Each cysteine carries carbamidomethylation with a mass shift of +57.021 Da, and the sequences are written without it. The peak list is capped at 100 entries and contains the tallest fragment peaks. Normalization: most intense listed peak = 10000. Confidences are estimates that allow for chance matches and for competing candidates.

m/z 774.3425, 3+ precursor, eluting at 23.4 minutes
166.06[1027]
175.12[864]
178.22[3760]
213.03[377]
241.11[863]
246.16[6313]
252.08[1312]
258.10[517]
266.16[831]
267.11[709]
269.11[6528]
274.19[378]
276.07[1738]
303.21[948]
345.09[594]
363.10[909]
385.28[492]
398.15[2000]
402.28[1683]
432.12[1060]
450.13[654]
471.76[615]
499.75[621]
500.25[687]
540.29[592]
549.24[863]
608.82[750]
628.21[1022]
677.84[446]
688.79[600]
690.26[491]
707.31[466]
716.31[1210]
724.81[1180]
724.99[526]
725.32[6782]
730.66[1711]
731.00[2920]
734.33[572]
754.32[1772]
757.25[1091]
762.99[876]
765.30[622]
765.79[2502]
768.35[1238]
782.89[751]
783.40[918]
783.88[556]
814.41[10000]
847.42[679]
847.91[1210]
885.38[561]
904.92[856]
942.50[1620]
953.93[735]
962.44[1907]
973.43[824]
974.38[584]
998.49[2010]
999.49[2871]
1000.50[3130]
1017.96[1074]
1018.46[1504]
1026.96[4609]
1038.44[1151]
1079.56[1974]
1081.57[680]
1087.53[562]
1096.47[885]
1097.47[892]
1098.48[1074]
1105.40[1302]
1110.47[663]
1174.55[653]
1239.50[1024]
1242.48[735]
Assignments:
y1: 175.12
y2: 246.16
y8: 814.41
y9: 942.50
y9++: 471.76
y10: 1079.56
y10++: 540.29
y11++: 608.82
y15++: 782.89
y16++: 847.42
y17++: 904.92
y18++: 962.44
y19++: 1026.96
y20+++: 730.66
b2: 269.11
b3: 398.15
b5: 628.21
b6: 757.25
b10: 1105.40
b11: 1242.48
b12++: 690.26
b13++: 754.32
b19++: 1038.44
y18-NH3++: 953.93
y19-H2O++: 1017.96
y19-NH3++: 1018.46
a2: 241.11
precursor-H2O+++: 768.35
internal-HK: 266.16
internal-HE: 267.11
y20+++ M+1: 731.00
y15++ M+1: 783.40
Call: MHEDDEGPGHHHKPGLGEDAR
Confidence in the match: 0.99
Molecular formula: C95H141N33O34S | Calculated mass: 2320.0039 Da | Precursor error: +0.7 ppm | Backbone bonds with an ion: 12 of 20 | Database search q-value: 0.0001 | From protein: Protein S100 (S100A9, F7F8G8) | Species: Macaca mulatta | Precursor neutral mass: 2320.006 Da | Residues the ladder does not order: G7-H10, P14-D19

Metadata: The origin of the sample is Macaca mulatta. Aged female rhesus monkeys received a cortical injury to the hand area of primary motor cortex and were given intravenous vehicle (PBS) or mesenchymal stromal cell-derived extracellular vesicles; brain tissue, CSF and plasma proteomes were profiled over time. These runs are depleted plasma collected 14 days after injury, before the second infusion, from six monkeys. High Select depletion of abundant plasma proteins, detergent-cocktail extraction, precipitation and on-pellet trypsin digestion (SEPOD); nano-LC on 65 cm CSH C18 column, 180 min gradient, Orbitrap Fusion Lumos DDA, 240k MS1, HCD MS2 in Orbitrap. Enzyme: trypsin. Acquisition: HCD on Orbitrap Fusion Lumos.